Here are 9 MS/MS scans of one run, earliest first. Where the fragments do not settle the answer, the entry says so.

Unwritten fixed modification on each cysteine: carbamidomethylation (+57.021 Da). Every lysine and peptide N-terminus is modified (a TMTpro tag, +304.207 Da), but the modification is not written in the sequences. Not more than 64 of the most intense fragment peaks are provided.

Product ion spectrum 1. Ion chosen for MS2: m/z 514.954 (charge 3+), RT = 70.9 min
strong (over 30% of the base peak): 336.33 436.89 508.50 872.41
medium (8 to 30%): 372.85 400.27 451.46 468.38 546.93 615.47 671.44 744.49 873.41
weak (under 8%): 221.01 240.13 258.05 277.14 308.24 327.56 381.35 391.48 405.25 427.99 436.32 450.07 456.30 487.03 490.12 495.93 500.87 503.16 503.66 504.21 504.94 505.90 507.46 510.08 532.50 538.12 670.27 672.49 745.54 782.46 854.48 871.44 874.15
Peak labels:
451.46	y(1)
508.50	y(2)
671.44	y(3)
336.33	y(3)^2
400.27	y(4)^2
468.38	b(1)
615.47	b(2)
744.49	b(3)
372.85	b(3)^2
872.41	b(4)
436.89	b(4)^2
546.93	b(6)^2
854.48	b(4)-H2O
427.99	b(4)-H2O^2
672.49	y(3)+i
745.54	b(3)+i
873.41	b(4)+i
Sequences that fit:
1. YFEQYGK - 0.99
Modifications: only the fixed ones
Formula: C61[13C]14H109N11[15N]4O19
Matched intensity: 85%
Cleavages seen: 6 of 6

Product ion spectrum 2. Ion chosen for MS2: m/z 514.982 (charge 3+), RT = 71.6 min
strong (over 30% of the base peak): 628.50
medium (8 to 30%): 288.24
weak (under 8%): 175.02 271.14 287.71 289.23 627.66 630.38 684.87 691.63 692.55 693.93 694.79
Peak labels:
288.24	y(2)
628.50	b(8)^2
Sequences that fit:
1. EPRLVLDQLR - 0.40
2. something else - 0.60

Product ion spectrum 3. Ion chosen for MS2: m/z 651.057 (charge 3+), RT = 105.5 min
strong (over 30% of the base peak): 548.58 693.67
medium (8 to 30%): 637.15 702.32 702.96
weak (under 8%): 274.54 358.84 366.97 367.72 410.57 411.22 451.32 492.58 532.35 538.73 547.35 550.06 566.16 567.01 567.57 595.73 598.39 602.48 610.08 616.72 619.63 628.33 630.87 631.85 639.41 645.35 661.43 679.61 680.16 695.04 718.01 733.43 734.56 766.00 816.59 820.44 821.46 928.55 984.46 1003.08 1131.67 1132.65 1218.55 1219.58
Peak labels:
451.32	y(1)
548.58	y(2)
532.35	b(2)
702.32	b(11)^2
637.15	b(10)-H2O^2
693.67	b(11)-H2O^2
Sequences that fit:
1. NILPADFGGTLPK - 0.99
Modifications: only the fixed ones
Formula: C78[13C]14H149N17[15N]4O24
Matched intensity: 64%
Cleavages seen: 3 of 12
Protein: Retinaldehyde-binding protein 1 (Rlbp1, Q9Z275)
Protein's organism: Mus musculus

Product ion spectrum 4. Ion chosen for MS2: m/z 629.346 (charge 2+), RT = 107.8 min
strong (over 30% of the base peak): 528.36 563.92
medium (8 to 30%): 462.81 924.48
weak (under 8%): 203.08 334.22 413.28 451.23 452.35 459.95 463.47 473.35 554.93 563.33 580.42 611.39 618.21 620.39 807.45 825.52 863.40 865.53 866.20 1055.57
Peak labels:
334.22	y(3)
452.35	b(1)
580.42	b(2)
825.52	b(5)
924.48	b(6)
462.81	b(6)^2
1055.57	b(7)
563.33	b(2)-NH3
807.45	b(5)-H2O
620.39	precursor-H2O^2
Sequences that fit:
1. FQSSAVMAL - 0.90
Modifications: only the fixed ones
Formula: C50[13C]7H93N11[15N]2O16S
Matched intensity: 25%
Cleavages seen: 5 of 8

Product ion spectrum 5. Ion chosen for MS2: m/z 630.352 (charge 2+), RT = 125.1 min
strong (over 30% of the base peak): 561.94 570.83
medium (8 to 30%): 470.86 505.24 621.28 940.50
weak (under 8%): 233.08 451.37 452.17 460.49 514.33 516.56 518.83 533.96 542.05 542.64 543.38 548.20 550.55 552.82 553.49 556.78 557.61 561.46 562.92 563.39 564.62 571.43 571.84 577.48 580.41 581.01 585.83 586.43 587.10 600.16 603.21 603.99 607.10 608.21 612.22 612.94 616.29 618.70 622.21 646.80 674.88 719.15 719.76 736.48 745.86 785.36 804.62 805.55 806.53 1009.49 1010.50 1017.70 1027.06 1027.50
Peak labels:
785.36	y(7)
940.50	b(6)
1027.50	b(7)
1009.49	b(7)-H2O
Sequences that fit:
1. GIFNGFSIT - 0.85
2. something else - 0.15
Modifications: only the fixed ones
Formula: C53[13C]7H91N11[15N]2O16
Matched intensity: 8%
Cleavages seen: 3 of 8
Protein: Solute carrier family 25 member 3 (Slc25a3, Q8VEM8)
Protein's organism: Mus musculus

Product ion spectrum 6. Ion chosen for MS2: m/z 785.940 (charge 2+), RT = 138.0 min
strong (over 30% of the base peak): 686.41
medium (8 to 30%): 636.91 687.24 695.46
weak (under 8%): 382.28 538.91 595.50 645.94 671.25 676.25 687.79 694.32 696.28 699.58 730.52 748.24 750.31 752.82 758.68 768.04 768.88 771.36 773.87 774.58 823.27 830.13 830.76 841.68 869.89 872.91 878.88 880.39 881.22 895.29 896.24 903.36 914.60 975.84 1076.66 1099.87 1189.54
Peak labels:
748.24	y(7)
823.27	b(4)
880.39	b(5)
1076.66	b(7)
1189.54	b(8)
881.22	b(5)+i
Sequences that fit:
1. EEIFGPVLTVY - 0.85
2. something else - 0.15
Modifications: only the fixed ones
Formula: C69[13C]7H116N12[15N]2O21
Matched intensity: 9%
Cleavages seen: 4 of 10
Protein: Delta-1-pyrroline-5-carboxylate dehydrogenase, mitochondrial (Aldh4a1, Q8CHT0)
Protein's organism: Mus musculus

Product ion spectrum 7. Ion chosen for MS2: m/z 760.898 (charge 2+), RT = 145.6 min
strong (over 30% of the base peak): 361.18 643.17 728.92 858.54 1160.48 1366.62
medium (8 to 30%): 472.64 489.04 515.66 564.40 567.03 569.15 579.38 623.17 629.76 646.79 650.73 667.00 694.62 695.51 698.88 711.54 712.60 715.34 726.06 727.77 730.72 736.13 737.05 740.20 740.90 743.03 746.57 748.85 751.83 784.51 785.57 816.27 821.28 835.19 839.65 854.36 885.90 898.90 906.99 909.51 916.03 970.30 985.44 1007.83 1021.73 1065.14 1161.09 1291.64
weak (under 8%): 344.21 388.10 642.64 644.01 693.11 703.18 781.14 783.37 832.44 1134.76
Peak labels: no assignments
Sequences that fit: unidentified

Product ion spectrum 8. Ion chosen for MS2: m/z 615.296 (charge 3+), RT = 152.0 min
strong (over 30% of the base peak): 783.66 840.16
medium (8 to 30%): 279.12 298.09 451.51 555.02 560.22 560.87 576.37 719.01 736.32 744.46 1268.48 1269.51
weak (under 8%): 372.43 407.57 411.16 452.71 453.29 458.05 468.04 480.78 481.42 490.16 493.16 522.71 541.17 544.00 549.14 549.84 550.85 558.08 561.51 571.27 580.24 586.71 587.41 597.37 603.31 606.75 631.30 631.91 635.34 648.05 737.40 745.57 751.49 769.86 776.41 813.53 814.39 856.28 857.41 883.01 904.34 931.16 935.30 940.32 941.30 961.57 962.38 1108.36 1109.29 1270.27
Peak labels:
279.12	y(2)
576.37	y(5)
736.32	y(6)
940.32	y(8)
631.30	b(2)
744.46	b(3)
904.34	b(4)
961.57	b(5)
1108.36	b(6)
555.02	b(6)^2
1268.48	b(7)
719.01	b(9)^2
783.66	b(10)^2
840.16	b(11)^2
603.31	a(2)
737.40	y(6)+i
745.57	b(3)+i
962.38	b(5)+i
1109.29	b(6)+i
1269.51	b(7)+i
Sequences that fit:
1. YYLCGFCPAELF - 0.90
Modifications: only the fixed ones
Formula: C81[13C]7H123N15[15N]2O22S2
Matched intensity: 60%
Cleavages seen: 9 of 11
Protein: Luc7-like protein 3 (Luc7l3, Q5SUF2)
Protein's organism: Mus musculus

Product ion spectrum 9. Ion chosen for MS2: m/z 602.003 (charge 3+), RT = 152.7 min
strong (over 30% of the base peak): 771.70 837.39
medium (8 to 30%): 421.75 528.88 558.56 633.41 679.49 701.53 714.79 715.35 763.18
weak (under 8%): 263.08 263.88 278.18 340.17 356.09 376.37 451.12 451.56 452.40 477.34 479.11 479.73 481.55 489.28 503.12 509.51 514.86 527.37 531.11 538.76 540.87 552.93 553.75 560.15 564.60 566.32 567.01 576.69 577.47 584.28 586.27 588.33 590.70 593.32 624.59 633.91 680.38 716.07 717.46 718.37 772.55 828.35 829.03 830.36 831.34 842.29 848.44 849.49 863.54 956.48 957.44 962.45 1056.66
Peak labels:
263.08	y(2)
848.44	y(7)
962.45	y(8)
566.32	b(3)
679.49	b(4)
842.29	b(5)
421.75	b(5)^2
956.48	b(6)
527.37	b(7)^2
633.41	b(9)^2
715.35	b(10)^2
771.70	b(11)^2
837.39	b(12)^2
680.38	b(4)+i
849.49	y(7)+i
Sequences that fit:
1. SSSIYNPVIYIML - 0.90
Modifications: only the fixed ones
Formula: C78[13C]7H135N15[15N]2O23S
Matched intensity: 52%
Cleavages seen: 9 of 12
Protein: Rhodopsin (Rho, P15409)
Protein's organism: Mus musculus

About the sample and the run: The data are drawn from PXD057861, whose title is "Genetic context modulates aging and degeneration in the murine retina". Biological source: Mus musculus. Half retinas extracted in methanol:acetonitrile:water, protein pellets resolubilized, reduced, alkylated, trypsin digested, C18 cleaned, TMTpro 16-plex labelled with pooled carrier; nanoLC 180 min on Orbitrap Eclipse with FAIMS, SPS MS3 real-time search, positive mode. Conditions of this sample: material: retina; mixed conditions: nine mouse strains at 4, 12 and 18 months, both sexes, plus pooled carrier channel. Proteins were cut into peptides with trypsin. Tandem mass spectra were obtained on Orbitrap Eclipse by means of CID fragmentation. MS2 resolution: low (0.5 m/z tolerance).